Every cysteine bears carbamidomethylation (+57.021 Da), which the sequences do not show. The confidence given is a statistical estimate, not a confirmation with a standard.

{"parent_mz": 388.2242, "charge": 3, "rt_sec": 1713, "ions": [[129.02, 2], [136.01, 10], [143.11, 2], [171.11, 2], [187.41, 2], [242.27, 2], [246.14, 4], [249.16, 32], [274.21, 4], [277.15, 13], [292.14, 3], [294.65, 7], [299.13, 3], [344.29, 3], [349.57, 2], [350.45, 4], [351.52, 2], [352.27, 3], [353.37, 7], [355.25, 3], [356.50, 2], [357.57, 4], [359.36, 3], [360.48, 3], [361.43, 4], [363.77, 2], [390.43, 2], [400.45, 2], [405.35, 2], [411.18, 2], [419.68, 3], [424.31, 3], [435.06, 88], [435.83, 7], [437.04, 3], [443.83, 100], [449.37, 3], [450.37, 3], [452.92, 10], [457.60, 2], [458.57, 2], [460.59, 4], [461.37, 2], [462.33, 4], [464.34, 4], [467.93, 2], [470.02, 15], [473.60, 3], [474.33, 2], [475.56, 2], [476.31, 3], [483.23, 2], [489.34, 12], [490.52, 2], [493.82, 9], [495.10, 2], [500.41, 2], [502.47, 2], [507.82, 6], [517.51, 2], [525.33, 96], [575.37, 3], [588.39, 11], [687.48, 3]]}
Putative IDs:
1. LYQAVVDARK | very high, 99%
Modified residues: none
Elemental formula: C52H87N15O15
Monoisotopic mass: 1161.6506 Da
Precursor error: +0.1 ppm
Explained intensity: 67%
Bonds covered: 6 of 9
Measured neutral mass: 1161.651 Da
Order not shown by the fragments: D7-K10
Fragment assignments: imm Y at 136.01, a2 at 249.16, b2 at 277.15, b3 at 405.35, y8-H2O²⁺ at 435.06, y8²⁺ at 443.83, b4 at 476.31, y4 at 489.34, y4 M+1 at 490.52, y9²⁺ at 525.33, b5 at 575.37, y5 at 588.39, y6 at 687.48

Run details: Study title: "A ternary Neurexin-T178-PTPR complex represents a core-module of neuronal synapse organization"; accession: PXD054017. Species in the dataset: Mus musculus and Rattus norvegicus. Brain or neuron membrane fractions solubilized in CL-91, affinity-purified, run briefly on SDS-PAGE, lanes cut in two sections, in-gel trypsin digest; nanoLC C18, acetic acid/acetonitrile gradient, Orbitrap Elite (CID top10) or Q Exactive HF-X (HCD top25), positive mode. The sample: material: brain membrane fraction; treatment: affinity purification with anti-RTN4R; method: Orbitrap Elite, CID top10. Digestion: trypsin. Fragment masses are of low resolution, good to about 0.5 m/z.